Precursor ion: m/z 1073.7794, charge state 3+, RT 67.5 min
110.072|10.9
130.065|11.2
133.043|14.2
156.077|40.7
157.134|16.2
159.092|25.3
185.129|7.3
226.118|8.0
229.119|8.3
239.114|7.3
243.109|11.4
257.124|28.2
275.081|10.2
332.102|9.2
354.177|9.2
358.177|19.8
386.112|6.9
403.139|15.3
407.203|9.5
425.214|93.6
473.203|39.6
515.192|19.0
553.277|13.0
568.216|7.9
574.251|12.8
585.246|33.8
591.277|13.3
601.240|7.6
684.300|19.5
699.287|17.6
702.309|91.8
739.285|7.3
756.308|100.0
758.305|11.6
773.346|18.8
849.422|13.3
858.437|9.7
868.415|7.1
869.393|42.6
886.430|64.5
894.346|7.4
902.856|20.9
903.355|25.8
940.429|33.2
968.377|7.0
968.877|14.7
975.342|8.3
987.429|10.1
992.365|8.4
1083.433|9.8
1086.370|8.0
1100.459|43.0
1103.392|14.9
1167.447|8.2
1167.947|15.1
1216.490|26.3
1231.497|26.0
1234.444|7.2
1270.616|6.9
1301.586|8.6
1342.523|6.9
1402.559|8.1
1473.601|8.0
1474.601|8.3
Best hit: AIPPYDTQPGMNDWC(+57.02)NQMC(+57.02)ALGNC(+57.02)PATH (90%)
Molecular formula: C134H199N39O44S5 | Precursor mass error: +0.8 ppm | Share of listed intensity explained: 74% | Cleavages seen: 13 of 27 | Source protein: Acidic mammalian chitinase-like (LOC116307680, A0A6P8J1N3) | Position in protein: 422-449 | Observed mass: 3218.316 Da | Cleavage: one end was not made by the enzyme
Assignments: y1 at 156.077; y2 at 257.124; y4 at 425.214; y5 at 585.246; y6 at 699.287; y7 at 756.308; y8 at 869.393; y9 at 940.429; y10 at 1100.459; y11 at 1231.497; y13 at 1473.601; y20²⁺ at 1167.447; b2 at 185.129; b8 at 886.430; y2-H2O at 239.114; y4-H2O at 407.203; y7-NH3 at 739.285; y10-NH3 at 1083.433; y12-NH3 at 1342.523; b8-H2O at 868.415; a2 at 157.134; a8 at 858.437; internal QP at 226.118; internal NQ at 243.109; internal C(+57.02)N at 275.081; internal GNC(+57.02) at 332.102; internal PPY at 358.177; internal C(+57.02)NQ at 403.139; internal PPYD at 473.203; internal PGMND at 515.192; internal PPYDT at 574.251; internal PPYDTQ at 702.309; imm. H at 110.072; imm. C(cam) at 133.043; imm. W at 159.092; y20²⁺ isotope at 1167.947; y13 isotope at 1474.601

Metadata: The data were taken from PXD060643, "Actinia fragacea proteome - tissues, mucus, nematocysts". The sample material stems from Actinia fragacea. Conditions of this sample: extract: SDT buffer protein extract, trypsin digest. For digestion, trypsin was used. Recorded with HCD fragmentation (instrument: Q Exactive HF).